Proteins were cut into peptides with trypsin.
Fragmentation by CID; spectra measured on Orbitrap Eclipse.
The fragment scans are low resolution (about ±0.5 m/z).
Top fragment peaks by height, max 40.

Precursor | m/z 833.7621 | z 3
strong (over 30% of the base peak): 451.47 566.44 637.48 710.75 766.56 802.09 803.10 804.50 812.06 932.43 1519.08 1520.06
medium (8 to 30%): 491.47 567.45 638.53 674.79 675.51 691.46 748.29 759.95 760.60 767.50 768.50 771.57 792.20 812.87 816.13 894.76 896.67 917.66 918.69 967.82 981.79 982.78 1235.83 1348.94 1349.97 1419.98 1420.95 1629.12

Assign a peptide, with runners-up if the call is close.
VVYGGGAAEISC(+57.02)ALAVSQEADK(+304.21) 99%

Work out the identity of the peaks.
804.50 is b_9, 566.44 is y_2, 637.48 is y_3, 932.43 is b_19^2, 710.75 is b_15^2, 451.47 is y_1, 766.56 is y_4, 1519.08 is b_16, 981.79 is y_6, 675.51 is b_8, 792.20 is y_12^2, 759.95 is b_16^2, 917.66 is b_10, 567.45 is y_2 M+1, 982.78 is y_6 M+1, 767.50 is y_4 M+1, 1419.98 is b_15, 894.76 is y_5, 1349.97 is b_14 M+1, 967.82 is b_20^2, 1348.94 is b_14, 638.53 is y_3 M+1, 674.79 is b_14^2, 918.69 is b_10 M+1, 491.47 is y_6^2, 1235.83 is b_13, 1420.95 is b_15 M+1

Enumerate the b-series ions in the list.
b8, b9, b10, b13, b14, b15, b16, b19 and b20.

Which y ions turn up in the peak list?
y1, y2, y3, y4, y5, y6 and y12.

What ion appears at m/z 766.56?
For m/z 766.56, the assignment is y_4: the last 4 residues (EADK), charge 1+.

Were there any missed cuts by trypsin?
No missed sites.